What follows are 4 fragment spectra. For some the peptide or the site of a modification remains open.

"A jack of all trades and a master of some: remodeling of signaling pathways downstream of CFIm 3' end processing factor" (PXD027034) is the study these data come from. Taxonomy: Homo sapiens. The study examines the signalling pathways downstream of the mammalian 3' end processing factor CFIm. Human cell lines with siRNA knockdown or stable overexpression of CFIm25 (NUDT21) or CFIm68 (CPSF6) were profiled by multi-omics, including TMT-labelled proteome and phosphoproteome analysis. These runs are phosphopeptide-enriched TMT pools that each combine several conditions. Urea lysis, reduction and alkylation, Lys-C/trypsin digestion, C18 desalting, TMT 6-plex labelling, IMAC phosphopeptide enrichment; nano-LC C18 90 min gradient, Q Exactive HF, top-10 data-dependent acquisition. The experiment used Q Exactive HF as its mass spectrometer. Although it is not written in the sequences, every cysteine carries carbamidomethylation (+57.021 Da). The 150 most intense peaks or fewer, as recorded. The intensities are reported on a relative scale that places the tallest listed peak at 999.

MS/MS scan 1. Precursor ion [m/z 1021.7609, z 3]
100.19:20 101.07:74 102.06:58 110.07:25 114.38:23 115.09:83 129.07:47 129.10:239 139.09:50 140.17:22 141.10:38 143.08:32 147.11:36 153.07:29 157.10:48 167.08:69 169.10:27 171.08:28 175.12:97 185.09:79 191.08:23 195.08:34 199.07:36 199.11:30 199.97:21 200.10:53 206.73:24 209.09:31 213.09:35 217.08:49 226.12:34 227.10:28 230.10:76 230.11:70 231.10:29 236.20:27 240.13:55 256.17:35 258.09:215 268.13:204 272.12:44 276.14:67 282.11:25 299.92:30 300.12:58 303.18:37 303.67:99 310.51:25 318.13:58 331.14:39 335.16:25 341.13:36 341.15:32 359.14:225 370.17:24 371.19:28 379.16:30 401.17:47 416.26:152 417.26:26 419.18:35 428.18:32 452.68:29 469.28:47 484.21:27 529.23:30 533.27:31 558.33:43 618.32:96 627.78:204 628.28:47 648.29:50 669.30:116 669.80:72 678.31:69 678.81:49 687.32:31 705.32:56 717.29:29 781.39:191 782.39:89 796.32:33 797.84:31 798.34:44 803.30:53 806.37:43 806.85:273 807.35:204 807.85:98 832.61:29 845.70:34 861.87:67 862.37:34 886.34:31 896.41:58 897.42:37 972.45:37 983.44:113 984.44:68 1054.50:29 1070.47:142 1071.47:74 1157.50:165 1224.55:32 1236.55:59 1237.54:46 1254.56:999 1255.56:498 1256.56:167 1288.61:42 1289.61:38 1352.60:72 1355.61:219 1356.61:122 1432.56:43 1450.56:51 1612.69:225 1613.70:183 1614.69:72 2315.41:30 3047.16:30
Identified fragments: no ion series assigned
Matches: unassigned

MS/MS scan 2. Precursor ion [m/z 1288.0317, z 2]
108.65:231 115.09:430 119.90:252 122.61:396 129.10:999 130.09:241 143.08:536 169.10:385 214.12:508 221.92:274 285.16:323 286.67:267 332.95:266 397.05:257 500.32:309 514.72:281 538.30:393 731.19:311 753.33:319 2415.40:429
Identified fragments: no ion series assigned
Matches: no reliable match

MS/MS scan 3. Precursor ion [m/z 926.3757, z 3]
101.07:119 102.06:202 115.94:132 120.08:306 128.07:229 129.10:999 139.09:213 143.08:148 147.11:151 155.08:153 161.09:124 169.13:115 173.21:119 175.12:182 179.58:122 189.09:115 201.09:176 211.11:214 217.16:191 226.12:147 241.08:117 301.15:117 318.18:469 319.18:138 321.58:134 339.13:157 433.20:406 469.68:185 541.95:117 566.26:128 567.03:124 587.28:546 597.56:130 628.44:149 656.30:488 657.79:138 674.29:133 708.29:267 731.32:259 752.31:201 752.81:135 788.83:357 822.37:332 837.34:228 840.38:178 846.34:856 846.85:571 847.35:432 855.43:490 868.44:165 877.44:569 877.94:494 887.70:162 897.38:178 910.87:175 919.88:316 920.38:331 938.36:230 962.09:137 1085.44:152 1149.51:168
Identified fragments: no ion series assigned
Matches: not identified

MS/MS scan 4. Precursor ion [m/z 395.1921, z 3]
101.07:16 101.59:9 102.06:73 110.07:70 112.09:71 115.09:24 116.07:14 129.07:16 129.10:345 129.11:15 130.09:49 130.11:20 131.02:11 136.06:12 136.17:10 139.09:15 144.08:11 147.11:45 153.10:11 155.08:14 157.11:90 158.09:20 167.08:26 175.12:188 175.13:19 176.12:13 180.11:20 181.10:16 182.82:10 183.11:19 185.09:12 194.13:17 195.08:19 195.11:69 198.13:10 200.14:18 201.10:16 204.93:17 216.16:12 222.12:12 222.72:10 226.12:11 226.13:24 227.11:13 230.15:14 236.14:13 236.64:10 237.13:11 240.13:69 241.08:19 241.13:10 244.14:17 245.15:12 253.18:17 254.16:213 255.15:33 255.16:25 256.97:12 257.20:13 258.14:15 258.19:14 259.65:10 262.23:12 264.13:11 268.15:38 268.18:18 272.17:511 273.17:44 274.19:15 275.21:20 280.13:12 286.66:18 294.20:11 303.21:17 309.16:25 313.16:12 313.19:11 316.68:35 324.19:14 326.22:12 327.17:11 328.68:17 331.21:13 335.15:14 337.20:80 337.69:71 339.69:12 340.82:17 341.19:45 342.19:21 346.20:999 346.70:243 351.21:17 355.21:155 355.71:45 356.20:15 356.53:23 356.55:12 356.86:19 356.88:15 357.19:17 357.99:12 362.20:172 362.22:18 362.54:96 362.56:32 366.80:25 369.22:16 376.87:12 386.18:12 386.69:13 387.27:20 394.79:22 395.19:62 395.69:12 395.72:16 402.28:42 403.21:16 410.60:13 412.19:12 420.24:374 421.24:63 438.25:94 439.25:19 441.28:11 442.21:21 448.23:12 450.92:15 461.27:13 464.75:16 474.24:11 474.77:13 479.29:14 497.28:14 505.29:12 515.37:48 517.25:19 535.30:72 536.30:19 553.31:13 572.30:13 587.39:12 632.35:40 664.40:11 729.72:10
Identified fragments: no ion series assigned
Matches: unknown